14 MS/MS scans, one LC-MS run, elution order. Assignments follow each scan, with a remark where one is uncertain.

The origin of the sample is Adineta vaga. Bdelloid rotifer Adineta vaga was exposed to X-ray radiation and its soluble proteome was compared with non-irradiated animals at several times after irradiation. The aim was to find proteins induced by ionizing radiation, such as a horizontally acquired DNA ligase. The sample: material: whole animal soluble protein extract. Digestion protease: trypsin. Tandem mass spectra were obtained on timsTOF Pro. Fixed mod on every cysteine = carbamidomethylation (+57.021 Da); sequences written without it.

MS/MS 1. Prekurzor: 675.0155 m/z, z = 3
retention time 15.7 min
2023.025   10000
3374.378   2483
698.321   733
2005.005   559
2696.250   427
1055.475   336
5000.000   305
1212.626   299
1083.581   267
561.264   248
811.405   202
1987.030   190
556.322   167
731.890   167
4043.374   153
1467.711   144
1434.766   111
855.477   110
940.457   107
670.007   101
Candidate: RAEAKPTTIDEIHEQER (very likely)
Bond coverage: 7 of 16
Fragment matches:
556.322,b5+
561.264,y4+
698.321,y5+
731.890,b13++
811.405,y6+
855.477,b8+
940.457,y7+
1055.475,y8+
1083.581,b10+
1212.626,b11+
1467.711,y12+
2023.025,p+

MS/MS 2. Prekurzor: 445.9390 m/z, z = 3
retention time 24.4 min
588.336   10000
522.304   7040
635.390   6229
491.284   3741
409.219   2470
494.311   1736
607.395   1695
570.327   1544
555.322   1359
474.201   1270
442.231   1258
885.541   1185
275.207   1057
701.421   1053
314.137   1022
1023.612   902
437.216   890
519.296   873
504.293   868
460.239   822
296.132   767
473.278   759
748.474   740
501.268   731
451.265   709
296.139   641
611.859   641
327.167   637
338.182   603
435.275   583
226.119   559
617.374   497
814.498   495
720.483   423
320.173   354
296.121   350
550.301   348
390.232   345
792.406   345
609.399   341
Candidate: LLSHAIIPTDKK (near certain)
Bond coverage: 9 of 11
Fragment matches:
275.207,y2+
314.137,PTD internal
320.173,LSH-H2O internal
338.182,LSH internal
390.232,y3+
409.219,LSHA internal
435.275,HAII internal
442.231,PTDK internal
451.265,b4+
473.278,y4-H2O+
491.284,y4+
494.311,a5+
504.293,b5-H2O+
522.304,b5+
555.322,y10++
570.327,y5-H2O+
588.336,y5+
607.395,a6+
611.859,y11++
617.374,b6-H2O+
635.390,b6+
701.421,y6+
720.483,a7+
748.474,b7+
814.498,y7+
885.541,y8+

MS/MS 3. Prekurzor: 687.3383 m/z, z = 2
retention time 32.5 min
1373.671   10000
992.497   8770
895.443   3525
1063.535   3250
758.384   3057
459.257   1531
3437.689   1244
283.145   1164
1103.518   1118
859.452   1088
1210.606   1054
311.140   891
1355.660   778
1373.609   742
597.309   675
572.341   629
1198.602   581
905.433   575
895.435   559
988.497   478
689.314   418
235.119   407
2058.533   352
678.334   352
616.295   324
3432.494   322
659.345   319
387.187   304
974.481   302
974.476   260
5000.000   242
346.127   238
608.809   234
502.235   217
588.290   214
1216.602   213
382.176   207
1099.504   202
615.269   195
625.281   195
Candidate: YFAPHASYYVR (near certain)
Bond coverage: 5 of 10
Fragment matches:
235.119,PH internal
283.145,a2+
311.140,b2+
382.176,b3+
588.290,a5+
616.295,b5+
678.334,p-H2O++
758.384,y6+
895.443,y7+
974.481,y8-H2O+
992.497,y8+
1063.535,y9+
1210.606,y10+
1373.671,p+

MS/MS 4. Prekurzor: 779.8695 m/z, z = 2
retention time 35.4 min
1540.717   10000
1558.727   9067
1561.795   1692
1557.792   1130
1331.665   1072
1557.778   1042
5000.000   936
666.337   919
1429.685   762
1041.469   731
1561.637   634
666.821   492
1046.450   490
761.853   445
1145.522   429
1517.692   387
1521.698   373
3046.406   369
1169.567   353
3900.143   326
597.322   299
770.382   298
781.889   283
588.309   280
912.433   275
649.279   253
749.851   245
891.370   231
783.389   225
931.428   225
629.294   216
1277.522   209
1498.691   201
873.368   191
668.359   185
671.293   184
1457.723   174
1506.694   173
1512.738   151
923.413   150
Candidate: EPYKEEDATSYVK (very likely)
Bond coverage: 8 of 12
Fragment matches:
597.322,y5+
629.294,b5-H2O+
666.821,y11++
668.359,y6+
783.389,y7+
873.368,b7-H2O+
891.370,b7+
912.433,y8+
1041.469,y9+
1169.567,y10+
1429.685,y12+
1558.727,p+

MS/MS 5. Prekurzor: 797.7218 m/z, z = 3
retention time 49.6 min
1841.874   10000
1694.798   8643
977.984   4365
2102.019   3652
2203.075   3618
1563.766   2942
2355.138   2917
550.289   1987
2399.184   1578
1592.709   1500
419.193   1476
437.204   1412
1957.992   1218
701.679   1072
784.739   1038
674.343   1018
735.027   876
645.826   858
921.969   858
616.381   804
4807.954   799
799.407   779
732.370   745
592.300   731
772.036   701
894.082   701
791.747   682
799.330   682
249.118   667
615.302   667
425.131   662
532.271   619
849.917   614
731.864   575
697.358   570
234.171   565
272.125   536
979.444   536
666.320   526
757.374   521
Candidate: STTFIFMTDGQDTDSKEALKR (near certain)
Bond coverage: 9 of 20
Fragment matches:
272.125,b3-H2O+
419.193,b4-H2O+
437.204,b4+
550.289,b5+
616.381,y5+
674.343,y12++
697.358,b6+
731.864,y13++
732.370,y13++ M+1
735.027,y19+++
977.984,y17++
1563.766,y14+
1694.798,y15+
1841.874,y16+
2102.019,y18+
2203.075,y19+

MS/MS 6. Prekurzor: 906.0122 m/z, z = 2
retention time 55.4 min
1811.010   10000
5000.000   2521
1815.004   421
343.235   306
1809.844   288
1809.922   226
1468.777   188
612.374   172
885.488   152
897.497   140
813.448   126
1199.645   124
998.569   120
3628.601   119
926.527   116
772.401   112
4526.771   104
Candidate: KLEQLCIIQENVPVK (very likely)
Bond coverage: 5 of 14
Fragment matches:
343.235,y3+
612.374,b5+
772.401,b6+
813.448,y7+
885.488,b7+
897.497,p-NH3++
926.527,y8+
998.569,b8+
1199.645,y10+
1468.777,b12+
1811.010,p+

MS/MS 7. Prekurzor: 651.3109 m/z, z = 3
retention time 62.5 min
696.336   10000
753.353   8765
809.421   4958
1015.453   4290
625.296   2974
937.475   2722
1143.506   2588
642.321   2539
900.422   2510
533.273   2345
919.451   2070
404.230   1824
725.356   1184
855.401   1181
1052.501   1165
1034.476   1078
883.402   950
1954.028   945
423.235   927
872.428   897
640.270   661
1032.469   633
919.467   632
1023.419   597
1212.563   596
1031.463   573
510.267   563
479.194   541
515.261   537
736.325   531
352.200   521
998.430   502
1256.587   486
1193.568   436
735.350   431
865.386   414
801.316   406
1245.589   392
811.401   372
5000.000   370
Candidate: ITHASDQFDQLYEWAK (near certain)
Bond coverage: 11 of 15
Fragment matches:
352.200,b3+
404.230,y3+
423.235,b4+
479.194,YEW internal
510.267,b5+
515.261,y4-H2O+
533.273,y4+
625.296,b6+
696.336,y5+
725.356,a7+
735.350,b7-H2O+
736.325,b7-NH3+
753.353,b7+
809.421,y6+
872.428,a8+
883.402,b8-NH3+
900.422,b8+
919.467,y7-H2O+
937.475,y7+
998.430,b9-NH3+
1015.453,b9+
1052.501,y8+
1143.506,b10+
1256.587,b11+

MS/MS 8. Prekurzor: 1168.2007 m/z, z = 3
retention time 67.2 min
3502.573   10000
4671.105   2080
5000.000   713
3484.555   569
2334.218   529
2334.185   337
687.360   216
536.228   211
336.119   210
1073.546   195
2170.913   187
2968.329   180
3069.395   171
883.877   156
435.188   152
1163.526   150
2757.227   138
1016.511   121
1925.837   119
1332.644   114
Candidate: EGYVTPVKDQGQCGSCWAFSATGSLEGQHFAK (toss-up)
Fragment matches:
687.360,y6+
883.877,b16++
1016.511,y9+
1073.546,y10+
1332.644,y13+
2170.913,b19+
2757.227,y25+
3502.573,p+

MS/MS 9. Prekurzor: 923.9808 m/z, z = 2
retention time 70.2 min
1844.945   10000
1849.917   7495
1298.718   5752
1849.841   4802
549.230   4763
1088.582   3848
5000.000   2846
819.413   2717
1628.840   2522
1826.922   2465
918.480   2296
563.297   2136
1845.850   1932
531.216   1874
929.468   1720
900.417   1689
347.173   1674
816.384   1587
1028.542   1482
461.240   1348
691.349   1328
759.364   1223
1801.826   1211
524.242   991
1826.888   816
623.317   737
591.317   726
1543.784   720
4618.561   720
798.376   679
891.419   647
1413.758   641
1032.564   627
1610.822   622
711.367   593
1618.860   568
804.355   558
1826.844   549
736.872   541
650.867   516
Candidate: FAQSDPIGLVQQTTWR (near certain)
Bond coverage: 10 of 15
Fragment matches:
347.173,b3+
531.216,b5-H2O+
549.230,b5+
563.297,y4+
691.349,y5+
759.364,b7+
798.376,b8-H2O+
816.384,b8+
819.413,y6+
918.480,y7+
929.468,b9+
1028.542,b10+
1088.582,y9+
1298.718,y11+
1413.758,y12+
1610.822,y14-H2O+
1628.840,y14+

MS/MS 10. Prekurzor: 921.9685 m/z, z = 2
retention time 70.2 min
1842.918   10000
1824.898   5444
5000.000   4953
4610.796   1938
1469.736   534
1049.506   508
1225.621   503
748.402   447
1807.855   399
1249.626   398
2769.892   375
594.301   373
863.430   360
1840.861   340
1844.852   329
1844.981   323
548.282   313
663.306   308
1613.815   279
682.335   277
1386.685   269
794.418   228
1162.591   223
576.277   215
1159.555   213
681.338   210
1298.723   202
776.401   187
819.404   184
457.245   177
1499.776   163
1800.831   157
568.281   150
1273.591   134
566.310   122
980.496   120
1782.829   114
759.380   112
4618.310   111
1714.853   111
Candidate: QTNLHSLWDTVMIER (very likely)
Bond coverage: 10 of 14
Fragment matches:
457.245,b4+
548.282,y4+
594.301,b5+
681.338,b6+
748.402,y6+
776.401,b7-H2O+
794.418,b7+
863.430,y7+
980.496,b8+
1049.506,y8+
1162.591,y9+
1249.626,y10+
1386.685,y11+
1499.776,y12+
1613.815,y13+
1714.853,y14+
1842.918,p+

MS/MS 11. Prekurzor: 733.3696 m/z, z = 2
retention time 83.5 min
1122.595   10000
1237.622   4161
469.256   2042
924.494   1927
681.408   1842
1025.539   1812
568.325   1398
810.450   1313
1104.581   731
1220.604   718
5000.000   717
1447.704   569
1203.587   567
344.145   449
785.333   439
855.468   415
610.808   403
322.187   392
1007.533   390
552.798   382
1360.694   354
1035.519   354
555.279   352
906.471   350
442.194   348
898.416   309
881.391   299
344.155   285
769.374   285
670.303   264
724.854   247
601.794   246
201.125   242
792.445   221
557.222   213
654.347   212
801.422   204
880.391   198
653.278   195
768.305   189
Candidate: DIDPTNELVFFR (near certain)
Bond coverage: 9 of 11
Fragment matches:
201.125,a2+
322.187,y2+
344.145,b3+
442.194,PTNE internal
469.256,y3+
552.798,y9-H2O++
555.279,PTNEL internal
568.325,y4+
654.347,PTNELV internal
681.408,y5+
724.854,p-NH3++
768.305,b7-NH3+
785.333,b7+
792.445,y6-H2O+
810.450,y6+
881.391,b8-NH3+
898.416,b8+
924.494,y7+
1007.533,y8-H2O+
1025.539,y8+
1104.581,y9-H2O+
1122.595,y9+
1220.604,y10-NH3+
1237.622,y10+

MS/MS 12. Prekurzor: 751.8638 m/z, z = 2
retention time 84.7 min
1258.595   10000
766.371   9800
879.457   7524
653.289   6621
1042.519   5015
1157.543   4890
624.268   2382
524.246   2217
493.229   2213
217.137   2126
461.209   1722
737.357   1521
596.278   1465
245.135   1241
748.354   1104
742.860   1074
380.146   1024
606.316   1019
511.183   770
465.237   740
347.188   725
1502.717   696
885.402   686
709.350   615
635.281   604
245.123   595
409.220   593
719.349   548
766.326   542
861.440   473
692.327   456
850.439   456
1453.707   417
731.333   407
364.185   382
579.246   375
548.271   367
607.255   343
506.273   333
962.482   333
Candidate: MITDYLLEDFSR (near certain)
Bond coverage: 8 of 11
Fragment matches:
217.137,a2+
245.123,y2-NH3+
245.135,b2+
380.146,TDY internal
409.220,y3+
461.209,b4+
493.229,ITDY internal
524.246,y4+
596.278,a5+
624.268,b5+
635.281,y5-H2O+
653.289,y5+
719.349,b6-H2O+
737.357,b6+
742.860,p-H2O++
748.354,y6-H2O+
766.371,y6+
850.439,b7+
861.440,y7-H2O+
879.457,y7+
1042.519,y8+
1157.543,y9+
1258.595,y10+
1502.717,p+

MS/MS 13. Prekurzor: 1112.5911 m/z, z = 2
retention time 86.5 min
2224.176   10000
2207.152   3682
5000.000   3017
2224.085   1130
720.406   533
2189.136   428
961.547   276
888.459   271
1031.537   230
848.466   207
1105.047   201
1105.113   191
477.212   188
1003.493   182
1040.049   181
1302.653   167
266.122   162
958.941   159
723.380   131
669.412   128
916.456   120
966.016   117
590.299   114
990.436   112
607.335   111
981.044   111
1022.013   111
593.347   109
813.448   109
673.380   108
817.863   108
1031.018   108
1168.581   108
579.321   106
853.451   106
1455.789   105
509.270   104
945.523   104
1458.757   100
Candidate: QHVELLQIFIDHELNTFK (very likely)
Bond coverage: 8 of 17
Fragment matches:
266.122,b2+
477.212,b4-NH3+
509.270,y4+
590.299,b5-NH3+
720.406,b6+
848.466,b7+
888.459,y7+
961.547,b8+
966.016,b16++
1003.493,y8+
1031.018,b17-NH3++
1040.049,y17-NH3++
1455.789,b12-H2O+
2224.176,p+

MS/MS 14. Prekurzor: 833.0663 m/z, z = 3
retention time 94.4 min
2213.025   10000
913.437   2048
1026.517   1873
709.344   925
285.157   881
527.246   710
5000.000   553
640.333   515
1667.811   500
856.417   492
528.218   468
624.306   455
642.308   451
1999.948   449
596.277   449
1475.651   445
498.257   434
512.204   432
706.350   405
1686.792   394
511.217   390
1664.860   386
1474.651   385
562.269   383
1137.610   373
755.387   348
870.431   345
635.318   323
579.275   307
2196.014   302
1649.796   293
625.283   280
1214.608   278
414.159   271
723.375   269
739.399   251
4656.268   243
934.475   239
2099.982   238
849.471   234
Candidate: NGIPDSNIIVMMYDDLAHHWR (very likely)
Bond coverage: 7 of 20
Fragment matches:
285.157,b3+
498.257,y3+
527.246,PDSNI internal
635.318,y4+
640.333,PDSNII internal
706.350,y5+
934.475,y7+
1474.651,y11+
1475.651,y11+ M+1
1686.792,y13+
1999.948,b18+
2196.014,y18-NH3+
2213.025,y18+